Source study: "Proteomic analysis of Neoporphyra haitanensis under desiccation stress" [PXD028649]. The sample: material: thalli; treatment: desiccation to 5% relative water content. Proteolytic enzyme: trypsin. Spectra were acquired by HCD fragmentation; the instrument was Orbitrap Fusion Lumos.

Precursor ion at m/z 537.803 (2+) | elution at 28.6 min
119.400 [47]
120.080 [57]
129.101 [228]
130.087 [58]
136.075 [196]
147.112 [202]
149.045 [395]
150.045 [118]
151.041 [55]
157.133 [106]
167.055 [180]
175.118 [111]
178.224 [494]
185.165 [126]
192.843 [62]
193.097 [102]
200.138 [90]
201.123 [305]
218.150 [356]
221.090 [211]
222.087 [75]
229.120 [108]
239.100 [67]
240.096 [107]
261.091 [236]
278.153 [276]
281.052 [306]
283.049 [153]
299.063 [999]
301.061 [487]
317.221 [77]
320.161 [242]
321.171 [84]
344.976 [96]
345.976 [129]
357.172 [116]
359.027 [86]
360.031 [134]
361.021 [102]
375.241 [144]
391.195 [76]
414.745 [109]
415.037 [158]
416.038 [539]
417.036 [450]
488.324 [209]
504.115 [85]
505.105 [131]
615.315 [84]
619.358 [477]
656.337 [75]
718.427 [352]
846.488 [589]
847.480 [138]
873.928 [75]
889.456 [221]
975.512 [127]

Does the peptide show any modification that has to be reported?
No modifications to list.

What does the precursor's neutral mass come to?
Using (m/z − 1.00728) × 2, the mass is 1073.591 Da.

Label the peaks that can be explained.
y7: 846.49
y5: 619.36
y6: 718.43
a2: 201.12
y4: 488.32
y3: 375.24
y8: 975.51
b3: 357.17
y1: 175.12
y7-H2O++: 414.75
b2: 229.12

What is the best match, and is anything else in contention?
{"VEQVMLTVR": "99%"}

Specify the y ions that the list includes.
y1, y3, y4, y5, y6, y7 and y8.

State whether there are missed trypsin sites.
The peptide contains none.

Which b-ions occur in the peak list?
b2 and b3.

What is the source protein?
Uncharacterized protein (I4F81_007158, A0ACC3C415, Pyropia yezoensis), residues 861 to 869 (other genes whose proteins hold it: 1).